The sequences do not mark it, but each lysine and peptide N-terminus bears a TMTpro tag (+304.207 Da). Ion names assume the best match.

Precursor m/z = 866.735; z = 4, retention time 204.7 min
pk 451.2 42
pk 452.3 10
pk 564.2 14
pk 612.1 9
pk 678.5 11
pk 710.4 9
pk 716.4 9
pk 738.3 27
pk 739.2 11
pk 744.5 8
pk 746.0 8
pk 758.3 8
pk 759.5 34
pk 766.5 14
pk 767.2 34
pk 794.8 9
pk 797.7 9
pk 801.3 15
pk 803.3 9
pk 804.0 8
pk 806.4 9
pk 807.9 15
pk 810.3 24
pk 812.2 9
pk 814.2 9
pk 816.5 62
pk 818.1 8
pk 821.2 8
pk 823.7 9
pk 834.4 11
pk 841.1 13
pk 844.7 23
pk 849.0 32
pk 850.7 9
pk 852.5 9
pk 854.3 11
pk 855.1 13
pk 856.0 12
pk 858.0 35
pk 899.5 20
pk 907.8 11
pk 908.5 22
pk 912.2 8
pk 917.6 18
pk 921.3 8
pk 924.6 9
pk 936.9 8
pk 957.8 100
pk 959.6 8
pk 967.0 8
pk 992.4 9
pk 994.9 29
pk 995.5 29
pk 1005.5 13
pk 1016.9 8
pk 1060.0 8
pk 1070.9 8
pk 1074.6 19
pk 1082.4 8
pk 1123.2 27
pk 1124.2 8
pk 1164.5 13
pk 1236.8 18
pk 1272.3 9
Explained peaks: 451.2 -> y_1 +K, 564.2 -> y_2 +L, 678.5 -> y_3 +N, 806.4 -> y_4 +Q, 992.4 -> y_6 +AD, 767.2 -> y_12^2, 816.5 -> y_13^2 +V, 759.5 -> b_10^2, 967.0 -> b_14^2, 995.5 -> b_15^2 +G, 1236.8 -> b_20^2, 1272.3 -> b_21^2 +A, 957.8 -> b_14-H2O^2, 452.3 -> y_1+i
Peptide: THLIDVYLEELTTVGGAELLADQNLK - 99%
Formula: C143[13C]14H257N33[15N]4O49 | Calculated monoisotopic mass: 3462.9107 Da | Intensity explained: 37% | Backbone bonds with an ion: 10 of 25 | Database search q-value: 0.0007

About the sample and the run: The sample was sourced from Mus musculus. Experimental condition: strain: E14 embryonic stem cells, DPY30-mAID; material: cells; extract: immunoprecipitate; mixed conditions: vehicle (DMSO) 0 h and auxin 8 h; anti-RNA polymerase II and IgG control pull-downs. Proteins were digested with trypsin. The instrument was Orbitrap Fusion Lumos, and the fragmentation method was CID. MS2 resolution: low (0.5 m/z tolerance).